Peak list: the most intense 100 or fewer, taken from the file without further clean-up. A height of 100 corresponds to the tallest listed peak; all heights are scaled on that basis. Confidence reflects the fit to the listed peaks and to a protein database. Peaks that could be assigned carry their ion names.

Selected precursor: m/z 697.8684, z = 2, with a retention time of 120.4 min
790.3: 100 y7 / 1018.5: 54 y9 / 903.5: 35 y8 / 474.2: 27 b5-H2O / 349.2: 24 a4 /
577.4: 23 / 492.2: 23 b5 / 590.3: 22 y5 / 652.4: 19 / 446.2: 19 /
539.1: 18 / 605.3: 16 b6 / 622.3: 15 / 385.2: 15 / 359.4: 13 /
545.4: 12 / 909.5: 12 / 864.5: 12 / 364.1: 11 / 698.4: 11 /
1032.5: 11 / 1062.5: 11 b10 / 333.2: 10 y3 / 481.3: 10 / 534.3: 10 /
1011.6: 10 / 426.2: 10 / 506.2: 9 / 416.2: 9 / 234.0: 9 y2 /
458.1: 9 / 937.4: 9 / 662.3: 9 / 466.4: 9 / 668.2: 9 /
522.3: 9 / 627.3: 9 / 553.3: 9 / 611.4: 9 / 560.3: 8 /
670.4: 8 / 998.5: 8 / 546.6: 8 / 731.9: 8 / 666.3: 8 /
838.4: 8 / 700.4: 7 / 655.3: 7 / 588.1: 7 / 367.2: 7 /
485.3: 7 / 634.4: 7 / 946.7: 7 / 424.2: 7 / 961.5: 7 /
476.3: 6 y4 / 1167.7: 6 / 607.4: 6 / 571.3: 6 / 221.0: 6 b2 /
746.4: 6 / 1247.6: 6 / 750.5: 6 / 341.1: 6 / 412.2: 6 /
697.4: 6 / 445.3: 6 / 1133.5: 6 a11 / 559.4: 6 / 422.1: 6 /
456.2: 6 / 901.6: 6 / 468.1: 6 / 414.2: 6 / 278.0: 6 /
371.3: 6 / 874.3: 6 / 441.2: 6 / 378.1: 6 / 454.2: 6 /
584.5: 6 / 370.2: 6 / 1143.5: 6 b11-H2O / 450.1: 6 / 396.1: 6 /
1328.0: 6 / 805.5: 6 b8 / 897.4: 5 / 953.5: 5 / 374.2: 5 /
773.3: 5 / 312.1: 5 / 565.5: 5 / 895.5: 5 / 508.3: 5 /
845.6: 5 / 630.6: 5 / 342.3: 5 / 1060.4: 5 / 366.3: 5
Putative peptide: YGGVDIVTNE(me)VSK, fairly confident, 90%
Intensity explained: 35%
Bonds covered: 8 of 12
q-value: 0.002
Residues the ladder does not order: Y1-G2, G3-V4, V7-T8, S12-K13

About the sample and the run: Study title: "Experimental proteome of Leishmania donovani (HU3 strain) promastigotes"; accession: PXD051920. Sample species: Leishmania donovani. Conditions of this sample: strain: HU3; material: promastigote cells; time: mid-logarithmic growth phase; medium: RPMI with 10% fetal bovine serum and hemin. Digestion enzyme: trypsin. Measurements were performed with LTQ Orbitrap Velos as the instrument. Fragments were measured at unit resolution, so match them within 0.5 m/z.